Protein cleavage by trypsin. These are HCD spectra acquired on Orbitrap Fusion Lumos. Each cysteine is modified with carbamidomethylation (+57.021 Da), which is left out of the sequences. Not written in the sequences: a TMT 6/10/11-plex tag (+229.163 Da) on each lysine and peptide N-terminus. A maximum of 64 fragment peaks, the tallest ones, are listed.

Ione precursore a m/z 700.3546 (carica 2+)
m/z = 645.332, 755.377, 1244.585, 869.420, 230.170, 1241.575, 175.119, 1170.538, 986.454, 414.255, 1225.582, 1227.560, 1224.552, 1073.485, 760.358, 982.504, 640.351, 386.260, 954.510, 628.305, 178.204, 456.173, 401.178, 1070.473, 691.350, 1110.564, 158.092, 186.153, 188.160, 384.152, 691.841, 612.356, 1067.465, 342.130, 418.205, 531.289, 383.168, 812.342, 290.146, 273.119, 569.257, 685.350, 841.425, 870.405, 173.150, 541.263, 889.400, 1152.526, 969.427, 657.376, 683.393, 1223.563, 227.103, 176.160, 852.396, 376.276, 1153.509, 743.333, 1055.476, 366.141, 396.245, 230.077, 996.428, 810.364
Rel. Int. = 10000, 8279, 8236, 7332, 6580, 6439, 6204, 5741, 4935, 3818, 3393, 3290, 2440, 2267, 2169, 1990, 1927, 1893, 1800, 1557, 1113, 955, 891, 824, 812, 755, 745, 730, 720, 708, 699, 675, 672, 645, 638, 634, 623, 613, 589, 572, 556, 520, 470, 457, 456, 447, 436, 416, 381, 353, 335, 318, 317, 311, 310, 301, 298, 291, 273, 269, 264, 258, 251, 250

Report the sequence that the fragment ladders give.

For the precursor at m/z 700.3546 in charge state 2+, the neutral mass is 1398.695 Da.

Beginning at water plus a proton (19.018), read the y ions from the C-terminus:
y1 175.119: +156.101 = R
y2 290.146: +115.027 = D
y3 418.205: +128.059 = Q
y4 531.289: +113.084 = L/I
y5 645.332: +114.043 = N
y6 760.358: +115.026 = D
y7 889.400: +129.042 = E
y8 986.454: +97.054 = P
y9 1073.485: +87.031 = S
Going from the last y ion to the whole peptide (MH+): 326.22 = P with the terminal +229.16

Series: b; read from: N-terminus; start: a proton (1.007):
b2 414.255: +413.248 = perhaps P + S, after taking off the terminal +229.16 (order unknown)
b4 640.351: +226.096 = perhaps E + P (order unknown)
b5 755.377: +115.026 = D
b6 869.420: +114.043 = N
b7 982.504: +113.084 = L/I
b8 1110.564: +128.060 = Q
b9 1225.582: +115.018 = D
MH+ minus water minus the last b ion: 156.11 = R

Peptide match PSPEDNIQDR; calc. mass 1398.694 Da. The ladders do not distinguish L from I.

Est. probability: 99%
Peak labels: y1-NH3 158.092, y1 175.119, internal-PE 227.103, internal-DN 230.077, cleaved tag 230.170, y2-NH3 273.119, y2 290.146, internal-PED 342.130, a2 386.260, b2-H2O 396.245, y3-NH3 401.178, b2 414.255, y3 418.205, internal-PEDN 456.173, y4 531.289, internal-PEDNI 569.257, a4 612.356, y5-NH3 628.305, b4 640.351, y5 645.332, precursor-H2O 2+ 691.350, precursor-NH3 2+ 691.841, y6-NH3 743.333, b5 755.377, y6 760.358, a6 841.425, b6-NH3 852.396, b6 869.420, y7 889.400, a7 954.510, y8-NH3 969.427, b7 982.504, y8 986.454, y9-H2O 1055.476, y9 1073.485, b8 1110.564, b9 1225.582